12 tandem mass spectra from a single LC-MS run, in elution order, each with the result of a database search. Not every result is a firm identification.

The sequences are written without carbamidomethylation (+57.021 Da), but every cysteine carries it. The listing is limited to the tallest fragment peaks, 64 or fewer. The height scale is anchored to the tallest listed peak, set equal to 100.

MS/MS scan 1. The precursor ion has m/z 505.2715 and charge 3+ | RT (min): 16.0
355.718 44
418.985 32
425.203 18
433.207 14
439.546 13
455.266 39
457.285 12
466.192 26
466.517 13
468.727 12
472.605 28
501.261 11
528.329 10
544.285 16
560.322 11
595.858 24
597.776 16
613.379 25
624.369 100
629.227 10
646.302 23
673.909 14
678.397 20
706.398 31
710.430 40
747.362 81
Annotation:
457.29: y4
613.38: y6 +GV
710.43: y7 +P
355.72: y7 2+
595.86: y11 2+
624.37: y12 2+ +G
673.91: y13 2+ +V
706.40: b7-H3PO4
Proposed peptide: S[Phospho]VGQRPVPGVGRPK
Probability correct: 0.90
Monoisotopic mass: 1512.7926 Da
Share of listed intensity explained: 42%
Species: Homo sapiens

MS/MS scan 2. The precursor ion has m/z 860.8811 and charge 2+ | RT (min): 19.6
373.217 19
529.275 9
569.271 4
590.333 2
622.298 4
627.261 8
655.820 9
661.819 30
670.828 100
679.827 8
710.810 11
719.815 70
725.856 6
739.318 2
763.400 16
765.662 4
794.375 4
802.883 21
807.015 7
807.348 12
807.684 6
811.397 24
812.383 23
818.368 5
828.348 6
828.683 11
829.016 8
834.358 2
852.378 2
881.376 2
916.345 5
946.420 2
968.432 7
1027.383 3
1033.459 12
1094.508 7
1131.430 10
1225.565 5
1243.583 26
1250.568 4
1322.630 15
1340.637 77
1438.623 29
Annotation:
373.22: y3 +PTR
627.26: y5 +SS[Phospho]
916.35: y8 +SSD
1131.43: y10 +SQ
1438.62: y13 +PPL
719.82: y13 2+
590.33: b6
1094.51: b11
529.28: y5-H3PO4
818.37: y8-H3PO4
946.42: y9-H3PO4
1027.38: y9-NH3
1033.46: y10-H3PO4
1243.58: y12-H3PO4
622.30: y12-H3PO4 2+
1340.64: y13-H3PO4
670.83: y13-H3PO4 2+
710.81: y13-H2O 2+
1250.57: b13-H3PO4
852.38: precursor-NH3 2+
Proposed peptide: PGQPPLSQSSDSS[Phospho]PTR
Probability correct: 0.80
Other possibilities: PGQPPLSQSSDS[Phospho]SPTR (confidence 0.10)
Species: Homo sapiens

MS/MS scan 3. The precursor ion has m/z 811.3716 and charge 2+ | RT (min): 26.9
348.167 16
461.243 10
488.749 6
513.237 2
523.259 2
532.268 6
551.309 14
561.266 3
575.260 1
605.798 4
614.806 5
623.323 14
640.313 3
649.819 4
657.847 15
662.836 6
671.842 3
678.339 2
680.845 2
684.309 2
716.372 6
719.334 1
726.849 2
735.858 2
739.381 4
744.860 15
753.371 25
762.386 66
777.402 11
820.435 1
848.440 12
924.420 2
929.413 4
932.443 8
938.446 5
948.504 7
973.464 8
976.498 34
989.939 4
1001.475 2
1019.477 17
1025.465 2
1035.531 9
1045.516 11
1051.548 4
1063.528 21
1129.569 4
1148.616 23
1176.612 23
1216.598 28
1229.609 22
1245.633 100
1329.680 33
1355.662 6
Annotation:
551.31: b5
777.40: b7 +PE
848.44: b8 +A
976.50: b9 +Q
488.75: b9 2+
1063.53: b10 +S
532.27: b10 2+
1176.61: b11 +L
461.24: y4-H3PO4
973.46: y9-H3PO4
1129.57: y10-H3PO4
1216.60: y11-H3PO4
1329.68: y12-H3PO4
1045.52: b10-H2O
523.26: b10-H2O 2+
1245.63: b12-H3PO4
623.32: b12-H3PO4 2+
671.84: b13-H3PO4 2+
948.50: a9
1035.53: a10
1148.62: a11
762.39: precursor-H3PO4 2+
Proposed peptide: GHLSRPEAQSLS[Phospho]PY
Probability correct: 0.99
Monoisotopic mass: 1620.7297 Da
Share of listed intensity explained: 69%
Species: Homo sapiens

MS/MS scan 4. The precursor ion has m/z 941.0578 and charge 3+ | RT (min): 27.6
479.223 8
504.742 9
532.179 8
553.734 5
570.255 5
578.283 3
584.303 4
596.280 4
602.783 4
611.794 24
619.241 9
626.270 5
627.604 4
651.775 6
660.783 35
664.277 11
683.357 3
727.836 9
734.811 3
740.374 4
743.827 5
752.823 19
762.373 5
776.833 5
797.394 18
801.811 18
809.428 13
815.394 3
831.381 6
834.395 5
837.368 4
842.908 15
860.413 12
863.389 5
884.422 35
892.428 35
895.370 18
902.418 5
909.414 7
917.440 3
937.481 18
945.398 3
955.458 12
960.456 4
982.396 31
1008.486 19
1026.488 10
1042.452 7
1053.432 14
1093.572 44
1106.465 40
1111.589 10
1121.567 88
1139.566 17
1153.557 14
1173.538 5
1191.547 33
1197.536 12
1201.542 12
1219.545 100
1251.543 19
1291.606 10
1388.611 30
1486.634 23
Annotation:
895.37: y9
982.40: y10 +S
1053.43: y11 +A
1251.54: y13 +PT
626.27: y13 2+
801.81: y16 2+ +PSS[Phospho]
664.28: b6
1106.47: b11
553.73: b11 2+
1219.55: b12 +I
740.37: y8-H3PO4
797.39: y9-H3PO4
884.42: y10-H3PO4
955.46: y11-H3PO4
1153.56: y13-H3PO4
660.78: y14-H3PO4 2+
752.82: y16-H3PO4 2+
1008.49: b11-H3PO4
504.74: b11-H3PO4 2+
1121.57: b12-H3PO4
1201.54: b12-H2O
1191.55: a12
Proposed peptide: AT[Phospho]ASPRPSSGNIPSS[Phospho]PTASGGGS[Phospho]PTSPR
Probability correct: 0.70
Other possibilities: ATAS[Phospho]PRPSSGNIPS[Phospho]SPTASGGGS[Phospho]PTSPR (confidence 0.10)

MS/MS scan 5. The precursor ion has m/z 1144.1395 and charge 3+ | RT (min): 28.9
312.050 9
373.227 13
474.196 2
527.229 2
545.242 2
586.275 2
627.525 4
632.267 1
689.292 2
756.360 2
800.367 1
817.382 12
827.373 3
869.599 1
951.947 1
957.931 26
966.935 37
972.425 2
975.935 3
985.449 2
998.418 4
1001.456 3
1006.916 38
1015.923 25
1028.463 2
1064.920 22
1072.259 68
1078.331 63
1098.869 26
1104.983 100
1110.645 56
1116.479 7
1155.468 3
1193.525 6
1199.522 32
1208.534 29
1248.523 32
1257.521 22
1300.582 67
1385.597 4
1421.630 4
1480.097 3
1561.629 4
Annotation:
1064.92: y20 2+
474.20: b4
545.24: b5 +A
632.27: b6 +S
689.29: b7 +G
817.38: b8 +K
1001.46: b10 +PS
1300.58: b13 +PSD
1561.63: y14-NH3
1015.92: y20-H3PO4 2+
1257.52: y25-H3PO4 2+
527.23: b5-H2O
800.37: b8-NH3
1155.47: b23-H2O 2+
Proposed peptide: WSAEASGKPSPSDPGS[Phospho]GTATMMNSSSRGSS[Phospho]PTR selected as M+2
Probability correct: 0.10
Other possibilities: WSAEASGKPSPSDPGSGTATMMNSSS[Phospho]RGSS[Phospho]PTR selected as M+2 (confidence 0.05); WSAEASGKPSPSDPGSGTATMMNSS[Phospho]SRGSS[Phospho]PTR selected as M+2 (confidence 0.05); WSAEASGKPSPSDPGSGTATMMNS[Phospho]SSRGSS[Phospho]PTR selected as M+2 (confidence 0.05)

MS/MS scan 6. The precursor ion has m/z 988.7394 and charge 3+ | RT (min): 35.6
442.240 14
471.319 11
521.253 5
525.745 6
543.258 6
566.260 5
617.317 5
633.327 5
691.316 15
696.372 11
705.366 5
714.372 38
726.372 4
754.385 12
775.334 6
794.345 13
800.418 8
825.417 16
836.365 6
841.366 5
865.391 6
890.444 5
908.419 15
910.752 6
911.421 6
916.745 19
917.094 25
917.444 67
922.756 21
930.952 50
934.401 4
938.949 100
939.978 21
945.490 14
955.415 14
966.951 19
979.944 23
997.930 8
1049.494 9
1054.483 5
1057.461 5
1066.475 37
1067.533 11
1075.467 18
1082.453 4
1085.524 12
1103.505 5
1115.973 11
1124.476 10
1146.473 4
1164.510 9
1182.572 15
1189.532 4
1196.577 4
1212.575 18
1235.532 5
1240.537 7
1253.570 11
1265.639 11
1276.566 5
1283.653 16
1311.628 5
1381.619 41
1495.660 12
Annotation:
442.24: y4
800.42: y7 +TEK
1082.45: y9 +S[Phospho]D
754.39: b6
825.42: b7 +A
1067.53: b9 +LE
1182.57: b10 +D
1311.63: b11 +E
1085.52: y10-H3PO4
543.26: y10-H3PO4 2+
1124.48: y20-H3PO4 2+
1495.66: b13-H3PO4
841.37: b15-H3PO4 2+
955.42: precursor-H3PO4 3+
Proposed peptide: IEFQVHALEDES[Phospho]DGETS[Phospho]DTEKHGTK selected as M+2
Probability correct: 0.70
Other possibilities: IEFQVHALEDES[Phospho]DGET[Phospho]SDTEKHGTK selected as M+2 (confidence 0.15)
Species: Homo sapiens

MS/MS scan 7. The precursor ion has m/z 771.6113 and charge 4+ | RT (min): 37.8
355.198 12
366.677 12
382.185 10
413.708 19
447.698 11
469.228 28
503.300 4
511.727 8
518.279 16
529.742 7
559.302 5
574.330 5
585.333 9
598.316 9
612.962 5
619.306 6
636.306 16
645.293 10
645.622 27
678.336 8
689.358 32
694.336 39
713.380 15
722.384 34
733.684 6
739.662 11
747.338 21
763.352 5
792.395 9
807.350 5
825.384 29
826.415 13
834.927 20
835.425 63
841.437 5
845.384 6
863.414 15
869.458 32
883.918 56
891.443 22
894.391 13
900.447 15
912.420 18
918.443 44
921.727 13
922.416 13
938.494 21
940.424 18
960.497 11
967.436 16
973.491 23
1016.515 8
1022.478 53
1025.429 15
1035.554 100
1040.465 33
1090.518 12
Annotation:
585.33: y5
713.38: y6 +Q
841.44: y7 +Q
938.49: y8 +P
1035.55: y9 +P
518.28: y9 2+
1022.48: y17 2+
382.19: b3 +MIH
469.23: b4 +S
694.34: b6 +PQ
825.38: b7 +M
912.42: b8 +S
1040.47: b9 +Q
355.20: y3-NH3
940.42: y16-NH3 2+
973.49: y17-H3PO4 2+
807.35: b7-H2O
894.39: b8-H2O
447.70: b8-H2O 2+
511.73: b9-H2O 2+
Proposed peptide: MIHSPQMSQFQSLTHQS[Phospho]PPQQNVQPK
Probability correct: 0.65
Other possibilities: MIHSPQMSQFQS[Phospho]LTHQSPPQQNVQPK (confidence 0.15); MIHSPQMSQFQSLT[Phospho]HQSPPQQNVQPK (confidence 0.10)
Species: Homo sapiens

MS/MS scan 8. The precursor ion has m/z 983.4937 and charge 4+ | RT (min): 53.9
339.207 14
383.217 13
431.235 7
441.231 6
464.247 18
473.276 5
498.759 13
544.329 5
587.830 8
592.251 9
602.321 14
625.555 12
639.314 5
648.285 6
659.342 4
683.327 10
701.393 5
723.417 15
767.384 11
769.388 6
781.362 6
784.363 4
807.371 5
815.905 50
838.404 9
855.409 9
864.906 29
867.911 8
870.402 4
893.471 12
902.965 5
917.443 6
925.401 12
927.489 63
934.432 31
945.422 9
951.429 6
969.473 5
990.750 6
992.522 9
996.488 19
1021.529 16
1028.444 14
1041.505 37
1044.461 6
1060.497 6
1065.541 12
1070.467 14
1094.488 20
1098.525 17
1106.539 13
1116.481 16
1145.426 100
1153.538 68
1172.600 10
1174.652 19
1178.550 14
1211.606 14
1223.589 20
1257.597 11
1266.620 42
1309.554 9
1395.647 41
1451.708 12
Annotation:
473.28: y4
602.32: y5 +E
701.39: y6 +V
927.49: y8 +PE
464.25: y8 2+
1094.49: y9 +S[Phospho]
1309.55: y11 +SQ
864.91: y15 2+
1041.51: y19 2+
1098.53: y20 2+ +N
1065.54: b11
498.76: y9-H3PO4 2+
1211.61: y11-H3PO4
767.38: y14-H3PO4 2+
807.37: y14-H2O 2+
815.91: y15-H3PO4 2+
992.52: y19-H3PO4 2+
Proposed peptide: TAPLPPASQTTPLQM[Oxidation]ALNGKPAPPPQSQS[Phospho]PEVEQLGR selected as M+1
Probability correct: 0.85
Monoisotopic mass: 3928.9394 Da
Share of listed intensity explained: 32%
Species: Homo sapiens

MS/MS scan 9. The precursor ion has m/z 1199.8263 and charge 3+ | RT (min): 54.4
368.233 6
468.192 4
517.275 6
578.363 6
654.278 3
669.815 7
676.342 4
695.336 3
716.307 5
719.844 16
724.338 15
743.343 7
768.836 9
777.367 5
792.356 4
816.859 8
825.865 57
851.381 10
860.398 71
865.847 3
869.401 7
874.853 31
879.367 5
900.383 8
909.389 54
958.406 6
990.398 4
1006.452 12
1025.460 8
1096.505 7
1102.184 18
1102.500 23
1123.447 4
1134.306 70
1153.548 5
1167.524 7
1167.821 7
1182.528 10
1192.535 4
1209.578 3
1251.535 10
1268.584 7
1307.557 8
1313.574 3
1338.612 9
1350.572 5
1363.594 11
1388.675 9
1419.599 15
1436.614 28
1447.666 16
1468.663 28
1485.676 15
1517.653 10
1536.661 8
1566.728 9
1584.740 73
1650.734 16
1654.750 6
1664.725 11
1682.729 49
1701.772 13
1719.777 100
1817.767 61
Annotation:
468.19: y4
716.31: y6 +TF
879.37: y7 +Y
1123.45: y9 +DE
1251.54: y10 +K
1536.66: y13 +GLD
768.84: y13 2+
676.34: b6
1006.45: b9 +TND
1192.54: b11 +GE
1307.56: b12 +D
654.28: b12 2+
1436.61: b13 +E
1682.73: b15 +FV
517.28: y5-H3PO4
990.40: y8-H2O
1025.46: y9-H3PO4
1153.55: y10-H3PO4
1268.58: y11-H3PO4
719.84: y13-H3PO4 2+
777.37: y14-H3PO4 2+
1817.77: y16-H3PO4
909.39: y16-H3PO4 2+
1517.65: y27-H3PO4 2+
368.23: b4-H3PO4
578.36: b6-H3PO4
1209.58: b12-H3PO4
1338.61: b13-H3PO4
669.82: b13-H3PO4 2+
1485.68: b14-H3PO4
743.34: b14-H3PO4 2+
1584.74: b15-H3PO4
1664.73: b15-H2O
1654.75: a15
Proposed peptide: VKAS[Phospho]PITNDGEDEFVPS[Phospho]DGLDKDEYTFS[Phospho]PGK
Probability correct: 0.85
Monoisotopic mass: 3596.4562 Da
Share of listed intensity explained: 44%
Species: Homo sapiens

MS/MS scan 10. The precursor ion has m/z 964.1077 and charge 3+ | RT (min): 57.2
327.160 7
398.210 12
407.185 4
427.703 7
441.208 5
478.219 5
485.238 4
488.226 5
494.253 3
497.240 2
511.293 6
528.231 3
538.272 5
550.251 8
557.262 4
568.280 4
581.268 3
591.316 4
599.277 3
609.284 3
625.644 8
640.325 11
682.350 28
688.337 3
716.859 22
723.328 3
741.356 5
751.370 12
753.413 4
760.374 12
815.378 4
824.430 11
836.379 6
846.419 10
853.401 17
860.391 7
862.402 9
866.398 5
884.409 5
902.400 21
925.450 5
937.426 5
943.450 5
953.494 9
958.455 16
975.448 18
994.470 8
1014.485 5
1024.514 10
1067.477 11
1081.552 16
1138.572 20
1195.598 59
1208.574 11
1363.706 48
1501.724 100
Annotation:
398.21: y3 +LEH
511.29: y4 +L
640.33: y5 +E
753.41: y6 +L
953.49: y8 +EA
1024.51: y9 +A
1081.55: y10 +G
1138.57: y11 +G
1195.60: y12 +G
1363.71: y14 +PA
682.35: y14 2+
815.38: b10
716.86: y15-H3PO4 2+
760.37: y16-H3PO4 2+
497.24: b6-H2O
568.28: b7-H2O
884.41: b11-H2O
485.24: internal PSAAAS
Proposed peptide: STAPSAAASASASAAASS[Phospho]PAGGGAEALELLEH
Probability correct: 0.80

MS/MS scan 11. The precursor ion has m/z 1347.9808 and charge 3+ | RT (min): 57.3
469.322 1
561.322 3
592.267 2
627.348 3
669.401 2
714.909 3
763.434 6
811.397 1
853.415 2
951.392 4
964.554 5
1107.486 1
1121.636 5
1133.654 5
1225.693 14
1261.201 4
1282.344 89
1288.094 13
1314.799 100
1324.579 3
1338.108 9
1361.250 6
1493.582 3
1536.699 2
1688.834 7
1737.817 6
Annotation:
469.32: y4
669.40: y6 +EA
964.55: y18 2+
1133.65: y21 2+ +PLQ
1225.69: y23 2+ +PS
1261.20: y24 2+ +A
1361.25: y26 2+ +EA
627.35: b5
1324.58: b23 2+
811.40: b7-H3PO4
1493.58: b13-H3PO4
1737.82: b32-H3PO4 2+
Proposed peptide: RLLEDS[Phospho]DS[Phospho]EDEAAPSPLQPALRPNPTAILDEAPKPK selected as M+1
Probability correct: 0.90
Monoisotopic mass: 4039.9181 Da
Share of listed intensity explained: 18%
Species: Homo sapiens

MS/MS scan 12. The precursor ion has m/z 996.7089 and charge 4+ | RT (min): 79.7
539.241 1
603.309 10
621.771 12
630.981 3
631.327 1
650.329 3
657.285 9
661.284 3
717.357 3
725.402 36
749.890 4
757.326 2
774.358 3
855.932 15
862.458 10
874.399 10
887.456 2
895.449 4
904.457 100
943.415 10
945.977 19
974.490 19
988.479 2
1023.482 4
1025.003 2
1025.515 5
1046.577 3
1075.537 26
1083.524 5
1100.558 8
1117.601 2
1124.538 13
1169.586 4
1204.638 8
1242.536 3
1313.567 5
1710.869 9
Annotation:
725.40: y7
862.46: y8 +H
1046.58: y10 +AL
1117.60: y11 +A
1204.64: y12 +S
749.89: y14 2+ +FF
1710.87: y16 +PD
855.93: y16 2+
904.46: y17 2+ +P
603.31: y17 3+
1023.48: y19 2+ +GT[Phospho]
1124.54: y21 2+ +TT
895.45: y17-H2O 2+
945.98: y18-H3PO4 2+
974.49: y19-H3PO4 2+
1025.00: y20-H3PO4 2+
1075.54: y21-H3PO4 2+
Proposed peptide: LLPN[Deamidated]GDY[Phospho]LNVSPSDAVTTGT[Phospho]PPDFFSAALHPGGEPLR
Probability correct: 0.45
Other possibilities: LLPNGDYLNVS[Phospho]PSDAVTTGT[Phospho]PPDFFSAALHPGGEPLR selected as M+1 (confidence 0.20); LLPNGDY[Phospho]LNVSPSDAVTTGT[Phospho]PPDFFSAALHPGGEPLR selected as M+1 (confidence 0.10); LLPNGDY[Phospho]LN[Deamidated]VSPSDAVTTGT[Phospho]PPDFFSAALHPGGEPLR (confidence 0.10)
Species: Homo sapiens

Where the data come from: Biological source: Homo sapiens. The sample: strain: P31/FUJ; material: acute myeloid leukaemia cell line cells; health: acute myeloid leukaemia; extract: phosphopeptide enrichment (TiO2). The digesting enzyme was trypsin. Data were collected on Q Exactive.